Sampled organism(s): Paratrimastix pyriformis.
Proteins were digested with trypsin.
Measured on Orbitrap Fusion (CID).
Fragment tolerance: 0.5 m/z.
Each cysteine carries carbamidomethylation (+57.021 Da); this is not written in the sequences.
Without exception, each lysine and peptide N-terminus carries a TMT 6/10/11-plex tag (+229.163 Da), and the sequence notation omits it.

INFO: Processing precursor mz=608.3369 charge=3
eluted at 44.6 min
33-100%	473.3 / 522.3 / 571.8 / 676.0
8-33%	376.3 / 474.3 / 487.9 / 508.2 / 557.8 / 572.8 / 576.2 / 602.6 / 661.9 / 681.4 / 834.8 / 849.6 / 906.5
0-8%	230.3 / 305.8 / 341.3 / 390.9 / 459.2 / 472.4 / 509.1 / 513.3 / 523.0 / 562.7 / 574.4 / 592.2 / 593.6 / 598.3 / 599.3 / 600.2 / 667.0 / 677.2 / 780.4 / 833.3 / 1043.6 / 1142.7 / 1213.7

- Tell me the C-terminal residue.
  K (lysine).

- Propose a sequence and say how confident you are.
  NQFTEGHVAHPK
Reliability: 0.99

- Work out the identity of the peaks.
  305.8: y_3++
341.3: y_4++
376.3: y_1
390.9: y_5++
459.2: y_6++
472.4: b_2
473.3: y_2
474.3: y_2 13C
487.9: y_7++
513.3: b_7-H2O++
522.3: b_7++
571.8: b_8++
598.3: b_9-H2O++
667.0: b_10-H2O++
676.0: b_10++
681.4: y_4
780.4: y_5
849.6: b_5
906.5: b_6
1043.6: b_7
1142.7: b_8
1213.7: b_9

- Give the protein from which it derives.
  Ribosomal protein L37 (PAPYR_5387, A0ABQ8UJ75), residues 76 to 87.